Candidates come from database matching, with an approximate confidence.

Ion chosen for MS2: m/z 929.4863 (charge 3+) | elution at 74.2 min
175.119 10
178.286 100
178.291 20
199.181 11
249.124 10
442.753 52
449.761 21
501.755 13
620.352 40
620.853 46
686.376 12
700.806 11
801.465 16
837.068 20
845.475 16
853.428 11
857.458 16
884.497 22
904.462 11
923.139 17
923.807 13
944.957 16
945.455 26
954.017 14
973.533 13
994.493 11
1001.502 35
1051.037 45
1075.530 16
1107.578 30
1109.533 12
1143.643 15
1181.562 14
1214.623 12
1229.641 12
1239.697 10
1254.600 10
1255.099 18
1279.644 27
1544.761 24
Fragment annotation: 175.119 -> y1, 884.497 -> y7, 442.753 -> y7²⁺, 944.957 -> y16²⁺, 1001.502 -> y17²⁺, 1051.037 -> y18²⁺, 1107.578 -> y19²⁺, 857.458 -> y22³⁺, 686.376 -> b6, 923.807 -> precursor-NH3³⁺, 945.455 -> y16²⁺ iso1
Proposed sequence: TDLDKLVIE[Methyl]METNGTIDPE[Methyl]EAIRR
Match probability: 5%
Runners-up: TDLDKLVIE[Methyl]METNGTIDPEE[Methyl]AIRR (5%); TDLDKLVIEME[Methyl]TNGTIDPE[Methyl]EAIRR (5%); TDLDKLVIEME[Methyl]TNGTIDPEE[Methyl]AIRR (5%)
Measured neutral mass: 2785.437 Da

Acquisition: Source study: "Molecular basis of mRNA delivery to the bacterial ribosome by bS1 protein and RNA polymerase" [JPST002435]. Sample from Escherichia coli. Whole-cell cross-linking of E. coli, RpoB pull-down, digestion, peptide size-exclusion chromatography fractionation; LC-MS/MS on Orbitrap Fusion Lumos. Recorded for this sample: fraction: peptide SEC fraction 7. For digestion, trypsin was used. The spectra come from Orbitrap Fusion Lumos, and fragmentation was by HCD.